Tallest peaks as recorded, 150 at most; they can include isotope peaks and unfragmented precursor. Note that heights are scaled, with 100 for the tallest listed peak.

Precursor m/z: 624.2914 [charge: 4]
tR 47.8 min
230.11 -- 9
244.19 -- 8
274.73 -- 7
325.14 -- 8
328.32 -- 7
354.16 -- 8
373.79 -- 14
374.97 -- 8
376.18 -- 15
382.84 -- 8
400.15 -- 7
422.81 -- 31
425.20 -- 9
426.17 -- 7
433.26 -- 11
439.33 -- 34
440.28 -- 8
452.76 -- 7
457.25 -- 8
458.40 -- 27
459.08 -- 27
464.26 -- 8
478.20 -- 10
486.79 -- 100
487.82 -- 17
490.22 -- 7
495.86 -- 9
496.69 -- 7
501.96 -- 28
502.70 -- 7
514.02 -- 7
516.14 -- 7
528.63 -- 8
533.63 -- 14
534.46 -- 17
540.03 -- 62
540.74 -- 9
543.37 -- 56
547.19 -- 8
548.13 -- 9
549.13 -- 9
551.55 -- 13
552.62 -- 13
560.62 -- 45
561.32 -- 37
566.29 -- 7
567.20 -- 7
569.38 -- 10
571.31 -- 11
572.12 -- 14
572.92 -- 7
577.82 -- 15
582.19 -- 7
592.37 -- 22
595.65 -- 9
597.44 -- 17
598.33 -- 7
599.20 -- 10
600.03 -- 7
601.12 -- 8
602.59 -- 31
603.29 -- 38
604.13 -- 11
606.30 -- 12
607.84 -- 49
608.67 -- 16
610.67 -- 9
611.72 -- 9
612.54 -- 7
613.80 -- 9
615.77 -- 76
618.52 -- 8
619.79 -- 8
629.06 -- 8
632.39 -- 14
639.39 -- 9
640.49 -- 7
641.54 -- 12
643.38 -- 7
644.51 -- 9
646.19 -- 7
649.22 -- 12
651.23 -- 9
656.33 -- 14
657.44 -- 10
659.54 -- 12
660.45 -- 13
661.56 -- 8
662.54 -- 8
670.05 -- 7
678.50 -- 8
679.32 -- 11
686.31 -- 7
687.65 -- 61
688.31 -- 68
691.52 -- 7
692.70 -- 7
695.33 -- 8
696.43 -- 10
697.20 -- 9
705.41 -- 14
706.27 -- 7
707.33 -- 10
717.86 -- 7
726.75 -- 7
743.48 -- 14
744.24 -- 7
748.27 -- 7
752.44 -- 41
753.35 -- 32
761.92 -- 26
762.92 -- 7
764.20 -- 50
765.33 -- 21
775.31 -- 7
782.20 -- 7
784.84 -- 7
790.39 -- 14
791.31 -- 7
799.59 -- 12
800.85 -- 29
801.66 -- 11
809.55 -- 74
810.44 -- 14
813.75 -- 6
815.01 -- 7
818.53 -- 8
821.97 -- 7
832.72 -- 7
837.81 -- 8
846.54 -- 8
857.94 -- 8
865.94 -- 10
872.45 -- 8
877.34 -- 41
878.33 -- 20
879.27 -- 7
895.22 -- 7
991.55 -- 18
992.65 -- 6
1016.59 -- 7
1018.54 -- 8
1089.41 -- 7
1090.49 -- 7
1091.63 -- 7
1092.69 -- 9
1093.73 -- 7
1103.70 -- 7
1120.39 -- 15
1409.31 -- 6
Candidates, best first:
#1 (+229.16)-TGC(+57.02)TDINEC(+57.02)EIGAHNC(+57.02)GK(+229.16), 99%
Mods: a TMT 6/10/11-plex tag on the N-terminus, carbamidomethylation on C3, carbamidomethylation on C9, carbamidomethylation on C16 and a TMT 6/10/11-plex tag on K18
Calculated mass: 2493.1452 Da
Matched intensity: 37%
Cleavages seen: 14 of 17
From protein: Fibrillin-1 (FBN1, P35555)
Residues: 1318-1335
Organism: Homo sapiens
Precursor neutral mass: 2493.136 Da
Fragment annotation:
376.18	y1
422.81	y5^2
433.26	y2
439.33	b6^2
458.40	y6^2
486.79	y7^2
540.03	y12^3
543.37	y8^2
548.13	b3
577.82	y13^3
607.84	y9^2
649.22	b4
688.31	y10^2
705.41	b10^2
707.33	y4
752.44	y11^2
761.92	b11^2
764.20	b5
765.33	b5 isotope
790.39	b12^2
809.55	y12^2
865.94	y13^2
877.34	b6
878.33	b6 isotope
991.55	b7
992.65	b7 isotope
1120.39	b8

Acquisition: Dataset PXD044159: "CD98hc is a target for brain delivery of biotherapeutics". Species: Homo sapiens. Peptides were produced with trypsin as the protease. Note that the data were acquired on Orbitrap Fusion with CID fragmentation. Low-resolution MS/MS; allow 0.5 m/z on fragment masses.